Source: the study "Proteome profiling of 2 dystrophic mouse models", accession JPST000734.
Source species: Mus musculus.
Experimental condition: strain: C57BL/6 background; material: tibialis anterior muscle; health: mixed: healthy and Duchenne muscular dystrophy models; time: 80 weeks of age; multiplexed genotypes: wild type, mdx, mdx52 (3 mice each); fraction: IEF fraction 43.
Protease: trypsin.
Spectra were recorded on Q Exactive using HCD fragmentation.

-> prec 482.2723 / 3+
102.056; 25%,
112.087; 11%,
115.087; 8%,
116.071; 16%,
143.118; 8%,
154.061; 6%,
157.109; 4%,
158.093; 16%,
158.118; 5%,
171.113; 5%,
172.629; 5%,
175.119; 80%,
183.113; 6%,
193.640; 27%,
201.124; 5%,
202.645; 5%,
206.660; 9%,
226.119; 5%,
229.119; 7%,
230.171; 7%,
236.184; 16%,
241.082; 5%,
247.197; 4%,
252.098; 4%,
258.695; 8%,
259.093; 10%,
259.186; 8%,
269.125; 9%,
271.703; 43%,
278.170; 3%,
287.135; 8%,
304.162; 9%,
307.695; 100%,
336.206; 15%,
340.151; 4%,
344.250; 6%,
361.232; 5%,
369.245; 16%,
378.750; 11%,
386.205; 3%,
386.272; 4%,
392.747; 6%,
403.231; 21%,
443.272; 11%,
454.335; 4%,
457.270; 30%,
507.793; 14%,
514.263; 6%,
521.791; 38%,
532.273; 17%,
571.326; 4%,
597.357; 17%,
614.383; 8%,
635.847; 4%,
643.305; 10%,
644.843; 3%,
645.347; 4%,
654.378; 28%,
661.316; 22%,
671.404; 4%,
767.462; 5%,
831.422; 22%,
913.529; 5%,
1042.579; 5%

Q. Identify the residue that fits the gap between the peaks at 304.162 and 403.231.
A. That is a gap of 99.069, so it matches valine (V) (residue mass 99.068).

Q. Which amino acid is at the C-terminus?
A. It is arginine (R).

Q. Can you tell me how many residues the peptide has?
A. Residues: 10.

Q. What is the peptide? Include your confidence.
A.
1) [TMT6plex]-RLDGIEEVER (firm, 99%)

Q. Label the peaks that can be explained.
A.
  175.12 y1+
  304.16 y2+
  403.23 y3+
  532.27 y4+
  661.32 y5+
  831.42 y7+
  386.27 b1+
  193.64 b1++
  614.38 b3+
  307.70 b3++
  671.40 b4+
  336.21 b4++
  392.75 b5++
  913.53 b6+
  457.27 b6++
  1042.58 b7+
  521.79 b7++
  571.33 b8++
  635.85 b9++
  157.11 y1-H2O+
  158.09 y1-NH3+
  287.14 y2-NH3+
  386.21 y3-NH3+
  514.26 y4-H2O+
  643.31 y5-H2O+
  597.36 b3-NH3+
  654.38 b4-NH3+
  767.46 b5-NH3+
  143.12 int(GI-CO)
  171.11 int(GI)
  201.12 int(LD-CO)
  229.12 int(LD)
  241.08 int(EE-H2O)
  259.09 int(EE)
  102.06 immonium E
  112.09 immonium R-NH3
  230.17 intact tag

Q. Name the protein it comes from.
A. Filamin-A-interacting protein 1 (Filip1, Q9CS72), residues 599 to 608.

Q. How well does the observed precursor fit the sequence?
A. The deviation from the calculated m/z of 482.2701 is +4.6 ppm.

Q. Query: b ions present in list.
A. b1, b3, b4, b5, b6, b7, b8 and b9.